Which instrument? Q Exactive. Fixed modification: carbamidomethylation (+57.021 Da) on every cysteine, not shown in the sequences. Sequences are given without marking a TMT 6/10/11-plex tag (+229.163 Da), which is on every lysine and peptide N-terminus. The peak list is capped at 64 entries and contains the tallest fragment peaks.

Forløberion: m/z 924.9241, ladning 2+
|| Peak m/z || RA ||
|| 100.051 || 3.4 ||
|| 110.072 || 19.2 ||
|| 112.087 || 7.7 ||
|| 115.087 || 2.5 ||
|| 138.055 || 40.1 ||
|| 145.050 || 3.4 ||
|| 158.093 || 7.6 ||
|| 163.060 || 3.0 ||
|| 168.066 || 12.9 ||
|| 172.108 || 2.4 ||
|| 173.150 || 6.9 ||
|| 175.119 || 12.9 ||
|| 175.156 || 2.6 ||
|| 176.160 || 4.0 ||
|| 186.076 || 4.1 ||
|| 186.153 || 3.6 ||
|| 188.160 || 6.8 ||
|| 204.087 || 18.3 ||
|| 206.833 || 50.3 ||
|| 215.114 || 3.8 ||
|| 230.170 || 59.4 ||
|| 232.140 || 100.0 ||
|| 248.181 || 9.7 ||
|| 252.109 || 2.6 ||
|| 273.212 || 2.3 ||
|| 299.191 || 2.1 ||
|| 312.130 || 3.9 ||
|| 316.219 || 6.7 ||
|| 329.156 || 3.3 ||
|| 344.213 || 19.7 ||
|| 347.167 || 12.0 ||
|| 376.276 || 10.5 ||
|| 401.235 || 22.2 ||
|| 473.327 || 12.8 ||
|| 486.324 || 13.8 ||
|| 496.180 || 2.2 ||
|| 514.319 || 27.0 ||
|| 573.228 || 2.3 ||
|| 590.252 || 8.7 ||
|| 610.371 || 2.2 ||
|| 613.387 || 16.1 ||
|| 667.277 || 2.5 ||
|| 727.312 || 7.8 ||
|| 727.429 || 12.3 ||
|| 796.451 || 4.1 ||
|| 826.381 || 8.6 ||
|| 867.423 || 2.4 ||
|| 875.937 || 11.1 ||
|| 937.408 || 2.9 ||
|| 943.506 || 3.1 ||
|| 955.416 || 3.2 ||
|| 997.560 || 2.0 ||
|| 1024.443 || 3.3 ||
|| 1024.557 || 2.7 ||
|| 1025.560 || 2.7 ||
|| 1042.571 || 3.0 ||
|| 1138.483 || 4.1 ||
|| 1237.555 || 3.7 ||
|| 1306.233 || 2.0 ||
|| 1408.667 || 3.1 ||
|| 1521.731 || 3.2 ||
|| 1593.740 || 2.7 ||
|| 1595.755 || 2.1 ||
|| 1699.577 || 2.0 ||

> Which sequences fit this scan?
1. NGLVNS(+79.97)EVHNEDGR, probability 0.99

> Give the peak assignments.
110.072 immonium H, 112.087 immonium R-NH3, 158.093 y1-NH3, 175.119 y1, 215.114 y2-NH3, 230.170 whole tag, 232.140 y2, 252.109 int(HN), 316.219 a1, 329.156 y3-H2O, 344.213 b1, 347.167 y3, 401.235 b2, 486.324 a3, 496.180 int(HNED), 514.319 b3, 573.228 y5-NH3, 590.252 y5, 613.387 b4, 727.312 y6, 727.429 b5, 796.451 b6-H3PO4, 826.381 y7, 875.937 parent-H3PO4^2, 937.408 y8-H2O, 955.416 y8, 1024.443 y9-H3PO4, 1024.557 b8-H3PO4, 1025.560 b8-H3PO4 isotope, 1138.483 y10-H3PO4, 1237.555 y11-H3PO4

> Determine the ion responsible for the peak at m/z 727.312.
m/z 727.312: y6, the last 6 residues (HNEDGR), charge 1+.

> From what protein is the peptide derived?
Transmembrane protein 106B (TMEM106B, Q9NUM4), residues 28 to 41.